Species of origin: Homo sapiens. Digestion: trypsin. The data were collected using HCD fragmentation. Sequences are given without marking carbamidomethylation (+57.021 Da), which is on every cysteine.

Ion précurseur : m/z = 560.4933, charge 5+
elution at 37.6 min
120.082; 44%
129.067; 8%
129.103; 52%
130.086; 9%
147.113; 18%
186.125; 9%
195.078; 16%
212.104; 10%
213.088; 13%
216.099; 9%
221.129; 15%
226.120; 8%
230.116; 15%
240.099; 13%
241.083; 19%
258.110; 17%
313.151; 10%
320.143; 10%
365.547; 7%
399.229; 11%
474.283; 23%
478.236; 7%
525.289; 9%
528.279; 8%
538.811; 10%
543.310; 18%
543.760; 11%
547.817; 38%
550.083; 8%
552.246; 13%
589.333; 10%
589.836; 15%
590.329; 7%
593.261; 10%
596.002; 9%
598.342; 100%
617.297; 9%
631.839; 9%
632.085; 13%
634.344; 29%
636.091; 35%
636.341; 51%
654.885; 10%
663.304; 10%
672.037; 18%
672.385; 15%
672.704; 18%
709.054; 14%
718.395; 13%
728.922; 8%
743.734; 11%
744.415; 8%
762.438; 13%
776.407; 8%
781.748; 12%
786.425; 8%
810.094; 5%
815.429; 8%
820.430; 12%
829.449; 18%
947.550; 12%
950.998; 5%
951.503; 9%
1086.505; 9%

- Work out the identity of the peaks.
  147.113 -> y1, 634.344 -> y5, 762.438 -> y6, 947.550 -> y8, 474.283 -> y8++, 547.817 -> y9++, 365.547 -> y9+++, 598.342 -> y10++, 399.229 -> y10+++, 654.885 -> y11++, 829.449 -> y14++, 596.002 -> y15+++, 672.037 -> y17+++, 743.734 -> y19+++, 781.748 -> y20+++, 815.429 -> y21+++, 258.110 -> b2, 129.103 -> y1-H2O, 130.086 -> y1-NH3, 538.811 -> y9-H2O++, 589.333 -> y10-H2O++, 240.099 -> b2-H2O, 241.083 -> b2-NH3, 552.246 -> b5-H2O, 663.304 -> b12-H2O++, 230.116 -> a2, 186.125 -> GK internal, 216.099 -> TN internal, 313.151 -> PTN internal, 120.082 -> imm F

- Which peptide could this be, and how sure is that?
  {"QEPTNSQIDKSDFITFGKKEETKK": "99%"}

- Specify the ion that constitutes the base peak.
  The m/z 598.342 peak is y10++, meaning the last 10 residues (TFGKKEETKK), charge 2+.

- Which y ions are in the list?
  y1, y5, y6, y8, y9, y10, y11, y14, y15, y17, y19, y20 and y21.

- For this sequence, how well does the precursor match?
  With a calculated m/z of 560.4900, the error comes to +6.0 ppm.